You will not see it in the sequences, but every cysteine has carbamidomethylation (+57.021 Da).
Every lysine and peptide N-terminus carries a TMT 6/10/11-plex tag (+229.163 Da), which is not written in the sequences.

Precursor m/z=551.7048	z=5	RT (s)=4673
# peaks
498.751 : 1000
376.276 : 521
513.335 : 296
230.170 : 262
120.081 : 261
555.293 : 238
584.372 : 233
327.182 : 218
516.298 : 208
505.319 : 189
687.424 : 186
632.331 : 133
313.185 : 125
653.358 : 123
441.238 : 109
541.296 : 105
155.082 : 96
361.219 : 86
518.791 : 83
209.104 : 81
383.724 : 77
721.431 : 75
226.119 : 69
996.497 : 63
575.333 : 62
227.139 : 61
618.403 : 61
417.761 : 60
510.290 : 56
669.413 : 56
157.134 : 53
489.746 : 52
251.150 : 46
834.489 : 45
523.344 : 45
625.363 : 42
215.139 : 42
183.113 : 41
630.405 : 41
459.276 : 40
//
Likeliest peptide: SAAGHLDDLPGALSALSDLHAHK
Match confidence: very high
Close rivals: n/a
PTMs: only the fixed ones
Calculated monoisotopic mass: 2753.4866 Da
Mass error: +0.4 ppm
Cleavages seen: 15 of 22
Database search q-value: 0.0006
Order not fixed by the main ion series: S1-A3, P10-G11, A12-A15, S17-D18
Fragment annotation: int(PG) at 155.082, int(HA) at 209.104, int(PGA) at 226.119, whole tag at 230.170, int(HL) at 251.150, b5++ at 327.182, y4++ at 361.219, y1 at 376.276, b6++ at 383.724, y5++ at 417.761, b7++ at 441.238, b3 at 459.276, b8-H2O++ at 489.746, b8++ at 498.751, y2 at 513.335, b4 at 516.298, y7++ at 518.791, b9++ at 555.293, y8++ at 575.333, y3 at 584.372, a5 at 625.363, b11++ at 632.331, b5 at 653.358, y4 at 721.431, b8 at 996.497

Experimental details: The biological source of the sample is Mus musculus. The sample: material: liver. For digestion, trypsin was used. Mass spectrometer used: Q Exactive HF.